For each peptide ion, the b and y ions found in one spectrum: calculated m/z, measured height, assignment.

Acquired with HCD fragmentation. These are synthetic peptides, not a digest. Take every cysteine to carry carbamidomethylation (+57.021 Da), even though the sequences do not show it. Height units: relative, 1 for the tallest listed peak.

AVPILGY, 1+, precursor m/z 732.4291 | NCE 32
	171.1128(0.140) = b2
	182.0812(0.210) = y1
	239.1026(0.160) = y2
	268.1656(0.430) = b3
	352.1867(0.460) = y3
	381.2496(0.380) = b4
	465.2708(0.040) = y4
	494.3337(0.080) = b5
	551.3552(0.040) = b6
	562.3235(1.000) = y5

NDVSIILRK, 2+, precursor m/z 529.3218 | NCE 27
	147.1128(0.040) = y1
	230.0771(0.700) = b2
	303.2139(0.060) = y2
	321.7367(0.010) = y5^2
	329.1456(0.470) = b3
	365.2527(0.050) = y6^2
	414.7869(0.410) = y7^2
	416.1776(0.110) = b4
	416.2980(0.130) = y3
	456.2691(0.020) = b8^2
	472.3004(0.130) = y8^2
	642.3457(0.020) = b6
	642.4661(0.220) = y5
	729.4981(1.000) = y6
	828.5665(0.260) = y7
	911.5309(0.030) = b8
	943.5935(0.030) = y8

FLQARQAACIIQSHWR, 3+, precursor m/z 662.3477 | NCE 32
	175.1190(0.524) = y1
	261.1598(0.238) = b2
	293.1483(0.048) = y4^2
	361.1983(0.286) = y2
	408.2298(0.095) = b7^2
	413.7196(0.143) = y6^2
	443.7483(0.095) = b8^2
	498.2572(0.143) = y3
	523.7637(0.286) = b9^2
	580.3057(0.048) = b10^2
	585.2892(0.667) = y4
	616.3566(0.095) = b5
	713.3478(1.000) = y5
	763.3939(0.095) = y12^2
	798.9124(0.333) = y13^2
	815.4523(0.095) = b7
	826.4318(0.810) = y6
	862.9417(1.000) = y14^2
	886.4894(0.381) = b8
	919.4838(0.286) = y15^2
	939.5159(0.286) = y7
	1046.5200(0.333) = b9
	1099.5465(0.143) = y8
	1159.6041(0.238) = b10
	1272.6881(0.048) = b11

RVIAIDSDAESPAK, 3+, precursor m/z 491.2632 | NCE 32
	147.1128(0.080) = y1
	218.1499(0.050) = y2
	256.1768(0.030) = b2
	301.6609(0.010) = y6^2
	315.2027(0.350) = y3
	369.2609(0.180) = b3
	402.2347(0.330) = y4
	440.2980(1.000) = b4
	531.2773(0.220) = y5
	553.3820(0.430) = b5
	602.3144(0.380) = y6
	668.4090(0.430) = b6
	717.3414(0.210) = y7
	755.4410(0.040) = b7
	804.3734(0.180) = y8
	870.4680(0.160) = b8
	919.4003(0.160) = y9
	941.5051(0.030) = b9